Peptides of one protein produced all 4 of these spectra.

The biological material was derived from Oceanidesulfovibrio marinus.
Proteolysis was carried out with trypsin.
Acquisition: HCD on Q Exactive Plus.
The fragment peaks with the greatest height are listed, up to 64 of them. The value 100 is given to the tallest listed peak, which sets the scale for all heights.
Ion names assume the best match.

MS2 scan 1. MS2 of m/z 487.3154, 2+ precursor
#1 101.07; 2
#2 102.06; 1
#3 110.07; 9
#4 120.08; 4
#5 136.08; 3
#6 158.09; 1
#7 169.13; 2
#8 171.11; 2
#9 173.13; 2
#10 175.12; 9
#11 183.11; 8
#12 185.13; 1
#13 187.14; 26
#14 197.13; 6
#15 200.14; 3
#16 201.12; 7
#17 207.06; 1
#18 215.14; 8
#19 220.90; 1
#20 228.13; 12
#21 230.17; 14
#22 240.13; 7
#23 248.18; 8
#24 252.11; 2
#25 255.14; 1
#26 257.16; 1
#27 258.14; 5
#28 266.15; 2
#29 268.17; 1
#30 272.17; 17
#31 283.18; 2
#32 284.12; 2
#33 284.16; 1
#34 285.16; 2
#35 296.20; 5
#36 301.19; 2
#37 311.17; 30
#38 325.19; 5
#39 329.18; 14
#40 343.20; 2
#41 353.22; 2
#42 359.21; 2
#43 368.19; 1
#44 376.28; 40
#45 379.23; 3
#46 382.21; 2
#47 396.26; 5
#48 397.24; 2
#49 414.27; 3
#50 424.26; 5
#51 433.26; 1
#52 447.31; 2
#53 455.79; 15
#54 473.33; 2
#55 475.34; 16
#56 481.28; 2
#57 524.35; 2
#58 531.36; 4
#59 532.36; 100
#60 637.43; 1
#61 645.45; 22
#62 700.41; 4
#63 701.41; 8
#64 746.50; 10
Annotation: [(532.36, "y3"), (376.28, "y1"), (311.17, "b4-18"), (187.14, "int TI-28"), (645.45, "y4"), (475.34, "y2"), (329.18, "b4"), (230.17, "cleaved tag"), (228.13, "b3"), (746.50, "y5"), (183.11, "int VT-18"), (215.14, "int TI"), (201.12, "int VT"), (240.13, "int GVT-18"), (197.13, "int TI-18"), (258.14, "int GVT"), (424.26, "b5-18"), (200.14, "a3"), (301.19, "a4"), (481.28, "b6-18"), (173.13, "int VT-28"), (171.11, "int IG"), (101.07, "a2")]
Putative peptide: AGVTIGVK[+229.1629]
Probability: 0.99
Alternative assignments: n/a

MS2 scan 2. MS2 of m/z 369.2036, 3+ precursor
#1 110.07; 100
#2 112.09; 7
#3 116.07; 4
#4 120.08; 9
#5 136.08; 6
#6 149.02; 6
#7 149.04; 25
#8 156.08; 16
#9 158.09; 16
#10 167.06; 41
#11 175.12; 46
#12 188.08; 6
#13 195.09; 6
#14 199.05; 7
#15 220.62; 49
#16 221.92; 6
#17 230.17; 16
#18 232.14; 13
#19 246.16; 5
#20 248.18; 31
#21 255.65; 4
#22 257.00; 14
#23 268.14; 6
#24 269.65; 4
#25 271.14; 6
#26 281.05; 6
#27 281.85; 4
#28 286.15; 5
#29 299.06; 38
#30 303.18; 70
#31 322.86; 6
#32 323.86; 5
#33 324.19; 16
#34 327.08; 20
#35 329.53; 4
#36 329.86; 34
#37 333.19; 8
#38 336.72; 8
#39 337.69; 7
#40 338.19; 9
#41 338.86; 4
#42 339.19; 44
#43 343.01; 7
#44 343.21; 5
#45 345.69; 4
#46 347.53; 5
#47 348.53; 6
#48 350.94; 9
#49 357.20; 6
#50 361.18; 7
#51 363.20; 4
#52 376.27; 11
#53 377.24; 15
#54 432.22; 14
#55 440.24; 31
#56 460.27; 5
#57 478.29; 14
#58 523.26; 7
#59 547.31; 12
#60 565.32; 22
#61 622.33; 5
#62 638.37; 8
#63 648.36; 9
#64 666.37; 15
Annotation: [(110.07, "imm(H)"), (303.18, "y3"), (220.62, "y4^2"), (175.12, "y1"), (440.24, "y4"), (565.32, "b3"), (230.17, "cleaved tag"), (158.09, "y1-17"), (377.24, "b1"), (666.37, "b4"), (478.29, "b2"), (547.31, "b3-18"), (648.36, "b4-18"), (120.08, "imm(F)"), (638.37, "a4"), (112.09, "imm(R-17)"), (195.09, "int HG"), (271.14, "y5^2"), (460.27, "b2-18"), (286.15, "y3-17"), (246.16, "y2"), (363.20, "p-18^3")]
Putative peptide: [+229.1629]-FTSTHGAR
Probability: 0.99
Alternative assignments: n/a

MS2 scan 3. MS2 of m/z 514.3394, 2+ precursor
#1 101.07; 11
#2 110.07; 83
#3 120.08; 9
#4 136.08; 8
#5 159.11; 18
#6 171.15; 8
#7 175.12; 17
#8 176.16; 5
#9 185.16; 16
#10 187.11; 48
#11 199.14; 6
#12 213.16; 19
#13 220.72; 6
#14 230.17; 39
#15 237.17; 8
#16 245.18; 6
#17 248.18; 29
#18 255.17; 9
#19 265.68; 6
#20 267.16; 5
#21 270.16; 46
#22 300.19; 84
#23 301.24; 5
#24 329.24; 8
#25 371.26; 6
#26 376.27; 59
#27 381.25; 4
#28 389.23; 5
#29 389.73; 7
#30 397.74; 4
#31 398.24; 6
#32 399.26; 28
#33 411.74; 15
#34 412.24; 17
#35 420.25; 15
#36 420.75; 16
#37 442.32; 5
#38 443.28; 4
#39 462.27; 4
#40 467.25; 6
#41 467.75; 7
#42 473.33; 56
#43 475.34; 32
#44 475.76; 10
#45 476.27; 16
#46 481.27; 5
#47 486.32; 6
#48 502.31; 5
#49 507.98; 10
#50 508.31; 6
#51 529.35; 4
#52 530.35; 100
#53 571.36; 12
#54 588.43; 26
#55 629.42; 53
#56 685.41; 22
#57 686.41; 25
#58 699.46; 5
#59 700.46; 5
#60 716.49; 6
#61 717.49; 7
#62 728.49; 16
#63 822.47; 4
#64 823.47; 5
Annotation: [(530.35, "y3"), (300.19, "b3"), (376.27, "y1"), (473.33, "y2"), (629.42, "y4"), (187.11, "b2"), (230.17, "cleaved tag"), (399.26, "b4"), (213.16, "int VI"), (159.11, "a2"), (728.49, "y5"), (185.16, "int VI-28"), (171.15, "int VV-28"), (371.26, "a4"), (199.14, "int VV"), (381.25, "b4-18")]
Putative peptide: SVIVVGPK[+229.1629]
Probability: 0.99
Alternative assignments: n/a

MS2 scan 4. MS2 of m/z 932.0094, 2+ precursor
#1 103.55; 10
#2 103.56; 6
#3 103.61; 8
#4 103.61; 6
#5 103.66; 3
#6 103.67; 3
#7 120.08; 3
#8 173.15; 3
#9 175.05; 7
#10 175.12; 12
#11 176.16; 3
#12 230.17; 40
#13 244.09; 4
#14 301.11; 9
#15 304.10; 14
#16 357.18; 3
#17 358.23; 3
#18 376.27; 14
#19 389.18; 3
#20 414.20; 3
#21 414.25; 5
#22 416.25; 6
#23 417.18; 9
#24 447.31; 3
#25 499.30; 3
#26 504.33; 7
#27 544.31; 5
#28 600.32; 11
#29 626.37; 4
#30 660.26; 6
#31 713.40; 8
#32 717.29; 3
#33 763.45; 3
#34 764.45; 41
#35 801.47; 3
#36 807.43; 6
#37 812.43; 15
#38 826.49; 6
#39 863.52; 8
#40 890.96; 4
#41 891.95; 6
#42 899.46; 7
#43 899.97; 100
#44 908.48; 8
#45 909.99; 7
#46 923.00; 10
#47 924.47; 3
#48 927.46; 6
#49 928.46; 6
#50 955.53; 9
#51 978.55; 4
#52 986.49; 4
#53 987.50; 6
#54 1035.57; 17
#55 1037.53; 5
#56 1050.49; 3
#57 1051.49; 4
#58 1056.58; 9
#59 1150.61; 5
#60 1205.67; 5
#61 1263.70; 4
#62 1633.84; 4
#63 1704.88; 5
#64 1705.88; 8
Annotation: [(230.17, "cleaved tag"), (175.12, "y1"), (600.32, "b4"), (923.00, "p-18^2"), (1056.58, "b8"), (955.53, "b7"), (908.48, "y8"), (713.40, "b5"), (826.49, "b6"), (807.43, "y7"), (1150.61, "y10"), (414.25, "b2"), (1037.53, "y9"), (1263.70, "y11"), (120.08, "imm(F)")]
Putative peptide: [+229.1629]-PSGEIIETPITSSFR
Probability: 0.99
Alternative assignments: n/a

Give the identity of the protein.
DNA-directed RNA polymerase subunit beta' (rpoC, A0A6P1ZI03).

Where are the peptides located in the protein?
SVIVVGPK (359-366), AGVTIGVK (628-635), PSGEIIETPITSSFR (744-758), FTSTHGAR (767-774).

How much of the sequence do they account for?
39 of the 1384 residues, or 3%.